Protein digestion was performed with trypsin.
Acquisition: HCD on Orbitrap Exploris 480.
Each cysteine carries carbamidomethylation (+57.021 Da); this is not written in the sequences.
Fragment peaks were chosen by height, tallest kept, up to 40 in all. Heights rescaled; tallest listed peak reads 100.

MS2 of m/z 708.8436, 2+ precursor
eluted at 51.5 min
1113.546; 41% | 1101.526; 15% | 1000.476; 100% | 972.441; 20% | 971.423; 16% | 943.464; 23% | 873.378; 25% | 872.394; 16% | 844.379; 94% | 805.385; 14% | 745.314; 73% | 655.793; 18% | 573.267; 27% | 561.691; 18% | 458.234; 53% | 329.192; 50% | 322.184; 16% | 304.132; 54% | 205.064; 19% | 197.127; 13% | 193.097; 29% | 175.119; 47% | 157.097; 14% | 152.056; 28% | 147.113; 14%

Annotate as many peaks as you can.
y1 +R = 175.119 | y3 +PG = 329.192 | y4 +E = 458.234 | y5 +D = 573.267 | y7 +GD = 745.314 | y8 +V = 844.379 | y9 +V = 943.464 | y10 +G = 1000.476 | y11 +L = 1113.546 | b2 +VG = 157.097 | b3 +M(+15.99) = 304.132 | internal-GM(+15.99) = 205.064

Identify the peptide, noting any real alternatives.
VGM(+15.99)LGVVGDDEPGR
Confidence in the match: 0.99
Other candidates: nothing close

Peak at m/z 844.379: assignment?
Peak m/z 844.379 -> y8: the last 8 residues (VGDDEPGR), charge 1+.

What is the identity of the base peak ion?
The peak at m/z 1000.476 is the ion y10, which here means the last 10 residues (GVVGDDEPGR), charge 1+.